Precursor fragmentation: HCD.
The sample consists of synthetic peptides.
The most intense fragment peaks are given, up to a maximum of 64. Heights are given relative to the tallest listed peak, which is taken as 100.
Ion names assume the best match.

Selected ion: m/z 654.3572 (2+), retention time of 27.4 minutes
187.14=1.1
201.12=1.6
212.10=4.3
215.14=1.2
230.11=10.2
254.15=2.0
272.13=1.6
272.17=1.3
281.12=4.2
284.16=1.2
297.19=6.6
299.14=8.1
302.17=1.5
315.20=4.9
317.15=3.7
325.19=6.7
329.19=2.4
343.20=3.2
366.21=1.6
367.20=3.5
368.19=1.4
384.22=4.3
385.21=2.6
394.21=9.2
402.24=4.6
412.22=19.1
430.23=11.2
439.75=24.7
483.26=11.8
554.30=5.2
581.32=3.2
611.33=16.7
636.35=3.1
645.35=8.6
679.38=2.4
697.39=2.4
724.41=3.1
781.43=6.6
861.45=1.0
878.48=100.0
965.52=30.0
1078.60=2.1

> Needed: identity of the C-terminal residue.
It is arginine (R).

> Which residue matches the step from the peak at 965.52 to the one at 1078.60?
It works out to 113.08, which fits leucine or isoleucine (L/I) (residue mass 113.08).

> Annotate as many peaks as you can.
m/z 187.14: int TL-CO
m/z 201.12: int LS
m/z 212.10: b3-H2O
m/z 215.14: int TL
m/z 230.11: b3
m/z 272.17: y2
m/z 284.16: int TLS-H2O
m/z 302.17: int TLS
m/z 315.20: a4
m/z 325.19: b4-H2O
m/z 329.19: y3
m/z 343.20: b4
m/z 402.24: a5
m/z 412.22: b5-H2O
m/z 430.23: b5
m/z 439.75: y9++
m/z 483.26: y10++
m/z 554.30: y5
m/z 581.32: y12-H2O++
m/z 611.33: y6
m/z 645.35: prec-H2O++
m/z 679.38: b8-H2O
m/z 697.39: b8
m/z 724.41: y7
m/z 781.43: y8
m/z 861.45: y9-NH3
m/z 878.48: y9
m/z 965.52: y10
m/z 1078.60: y11

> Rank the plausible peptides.
AGTLSPGLGPQGPR
Posterior probability: 99%
Other contenders: none found

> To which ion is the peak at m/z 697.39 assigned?
The peak at m/z 697.39 is the ion b8, which here means the first 8 residues (AGTLSPGL), charge 1+.